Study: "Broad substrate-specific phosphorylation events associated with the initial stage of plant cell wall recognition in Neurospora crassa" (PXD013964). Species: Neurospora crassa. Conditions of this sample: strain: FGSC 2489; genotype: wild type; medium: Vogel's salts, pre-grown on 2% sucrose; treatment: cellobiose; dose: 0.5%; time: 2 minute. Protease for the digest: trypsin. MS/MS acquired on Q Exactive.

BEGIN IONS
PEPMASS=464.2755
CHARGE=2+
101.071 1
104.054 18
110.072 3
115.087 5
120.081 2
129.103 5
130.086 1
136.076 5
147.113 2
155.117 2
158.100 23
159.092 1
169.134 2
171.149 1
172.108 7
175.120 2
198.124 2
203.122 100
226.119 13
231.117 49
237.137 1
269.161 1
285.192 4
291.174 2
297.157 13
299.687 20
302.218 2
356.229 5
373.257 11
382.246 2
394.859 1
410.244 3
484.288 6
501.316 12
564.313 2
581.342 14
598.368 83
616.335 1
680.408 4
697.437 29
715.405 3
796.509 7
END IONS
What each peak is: a2+ = 203.122; y5+ = 598.368; b2+ = 231.117; y6+ = 697.437; y5++ = 299.687; imm. M = 104.054; y5-NH3+ = 581.342; internal-PQA = 297.157; internal-PQ = 226.119; y4+ = 501.316; y3+ = 373.257; y1-NH3+ = 172.108; y7+ = 796.509; y4-NH3+ = 484.288; y3-NH3+ = 356.229; y6-NH3+ = 680.408; y2-NH3+ = 285.192; internal-PQAL = 410.244; y2+ = 302.218; y5-NH3++ = 291.174; internal-PQ-CO = 198.124; imm. Q = 101.071
Peptide candidates:
1) MVVPQALR(+14.02) 85%
2) none of these 15%
Modifications: methylation on R8
Molecular formula: C41H74N12O10S
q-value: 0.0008